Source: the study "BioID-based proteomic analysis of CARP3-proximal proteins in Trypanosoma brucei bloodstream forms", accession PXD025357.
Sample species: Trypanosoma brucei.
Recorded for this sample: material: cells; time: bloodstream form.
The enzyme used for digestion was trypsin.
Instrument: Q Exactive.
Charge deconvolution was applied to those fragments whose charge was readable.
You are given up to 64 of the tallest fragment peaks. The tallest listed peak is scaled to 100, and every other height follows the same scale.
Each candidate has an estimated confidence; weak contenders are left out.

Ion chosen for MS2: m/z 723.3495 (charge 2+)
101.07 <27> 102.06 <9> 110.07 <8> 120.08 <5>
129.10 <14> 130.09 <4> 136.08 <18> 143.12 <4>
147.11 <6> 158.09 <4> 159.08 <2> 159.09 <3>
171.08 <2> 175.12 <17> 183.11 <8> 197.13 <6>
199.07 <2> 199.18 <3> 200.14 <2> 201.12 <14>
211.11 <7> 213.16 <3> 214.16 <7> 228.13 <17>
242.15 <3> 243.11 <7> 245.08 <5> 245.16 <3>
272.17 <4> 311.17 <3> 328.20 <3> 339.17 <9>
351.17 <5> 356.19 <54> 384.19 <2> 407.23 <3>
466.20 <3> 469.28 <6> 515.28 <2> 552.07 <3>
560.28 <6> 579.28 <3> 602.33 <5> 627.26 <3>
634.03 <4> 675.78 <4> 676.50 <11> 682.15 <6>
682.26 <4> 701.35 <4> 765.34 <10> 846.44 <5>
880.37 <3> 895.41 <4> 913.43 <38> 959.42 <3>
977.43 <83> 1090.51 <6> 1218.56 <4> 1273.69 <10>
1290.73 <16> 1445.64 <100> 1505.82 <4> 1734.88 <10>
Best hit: LNQLPDGELDM(+15.99)GK [near certain, 99%]
Calculated monoisotopic mass: 1444.6868 Da
Precursor mass error: -1.6 ppm
Matched intensity: 49%
Bonds covered: 9 of 12
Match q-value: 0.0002
Taxon: Trypanosoma brucei
Observed mass: 1444.684 Da
Stretches of unproven order: L1-N2, G7-E8, M11-G12
Labelled peaks:
m/z 101.07: immonium Q
m/z 102.06: immonium E
m/z 129.10: y1-H2O
m/z 130.09: y1-NH3
m/z 147.11: y1
m/z 200.14: a2
m/z 211.11: b2-NH3
m/z 228.13: b2
m/z 328.20: a3
m/z 339.17: b3-NH3
m/z 351.17: y3
m/z 356.19: b3
m/z 466.20: y4
m/z 469.28: b4
m/z 579.28: y5
m/z 701.35: y7-CH4SO
m/z 765.34: y7
m/z 880.37: y8
m/z 913.43: y9-CH4SO
m/z 959.42: y9-H2O
m/z 977.43: y9
m/z 1090.51: y10
m/z 1218.56: y11